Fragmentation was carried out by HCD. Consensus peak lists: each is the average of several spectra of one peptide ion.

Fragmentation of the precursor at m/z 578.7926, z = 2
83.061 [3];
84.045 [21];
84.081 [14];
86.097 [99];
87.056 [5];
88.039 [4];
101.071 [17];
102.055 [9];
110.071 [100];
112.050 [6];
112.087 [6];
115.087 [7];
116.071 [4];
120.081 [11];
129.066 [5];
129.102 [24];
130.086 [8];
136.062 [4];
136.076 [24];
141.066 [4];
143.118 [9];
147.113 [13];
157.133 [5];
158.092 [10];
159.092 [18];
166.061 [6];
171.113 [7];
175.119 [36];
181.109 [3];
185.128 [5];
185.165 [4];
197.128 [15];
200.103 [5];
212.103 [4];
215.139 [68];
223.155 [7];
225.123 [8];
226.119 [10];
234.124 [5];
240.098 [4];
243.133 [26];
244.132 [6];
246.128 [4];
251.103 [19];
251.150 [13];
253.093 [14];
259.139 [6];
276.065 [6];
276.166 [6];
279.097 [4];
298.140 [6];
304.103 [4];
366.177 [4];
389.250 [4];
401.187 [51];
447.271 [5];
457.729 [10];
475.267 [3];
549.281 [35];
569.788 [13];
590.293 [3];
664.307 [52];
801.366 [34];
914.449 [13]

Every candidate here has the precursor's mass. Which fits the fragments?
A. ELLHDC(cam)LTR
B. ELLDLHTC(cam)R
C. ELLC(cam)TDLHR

ELLHDC(cam)LTR (A). Counting the matched b and y ions gives 10 for A, 6 for B and 6 for C.

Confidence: 0.99
Peaks accounted for:
immonium E-H2O: 84.05
immonium L/I: 86.10
immonium D: 88.04
a1: 102.06
immonium H: 110.07
immonium R-NH3: 112.09
y1-NH3: 158.09
y1: 175.12
a2: 215.14
internal LH-CO: 223.16
b2-H2O: 225.12
b2: 243.13
b2 M+1: 244.13
internal LH: 251.15
internal HD: 253.09
y2-NH3: 259.14
internal DC(cam): 276.07
y2: 276.17
internal LHD: 366.18
y3: 389.25
y6²⁺: 401.19
y7²⁺: 457.73
b4-H2O: 475.27
y4: 549.28
parent-H2O²⁺: 569.79
b5-H2O: 590.29
y5: 664.31
y6: 801.37
y7: 914.45